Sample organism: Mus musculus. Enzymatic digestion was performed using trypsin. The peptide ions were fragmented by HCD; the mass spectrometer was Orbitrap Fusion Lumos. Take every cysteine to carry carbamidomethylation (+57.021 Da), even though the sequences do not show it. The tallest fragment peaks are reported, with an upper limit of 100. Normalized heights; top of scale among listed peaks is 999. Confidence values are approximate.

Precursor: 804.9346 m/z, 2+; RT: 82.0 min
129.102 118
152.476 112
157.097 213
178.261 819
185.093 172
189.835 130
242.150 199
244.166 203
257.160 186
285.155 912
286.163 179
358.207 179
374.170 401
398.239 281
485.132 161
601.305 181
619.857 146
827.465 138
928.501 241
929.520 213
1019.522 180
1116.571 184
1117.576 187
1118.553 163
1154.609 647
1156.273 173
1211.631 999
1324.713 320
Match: (+43.01)-LQLGPETLLQDNPK, 85%
Mods: carbamylation on the N-terminus
Monoisotopic mass: 1607.8519 Da
Precursor mass error: +1.7 ppm
Bond coverage: 9 of 13
From protein: Alpha-methylacyl-CoA racemase (Amacr, O09174)
Protein positions: 87-100
Species: Mus musculus
Measured neutral mass: 1607.855 Da
Residues the ladder does not order: P5-E6, Q10-D11, P13-K14
Explained peaks: 129.102 a1+, 157.097 b1+, 242.150 internal-QL, 244.166 y2+, 257.160 a2+, 285.155 b2+, 358.207 y3+, 398.239 b3+, 601.305 y5+, 827.465 y7+, 928.501 y8+, 1154.609 y10+, 1211.631 y11+, 1324.713 y12+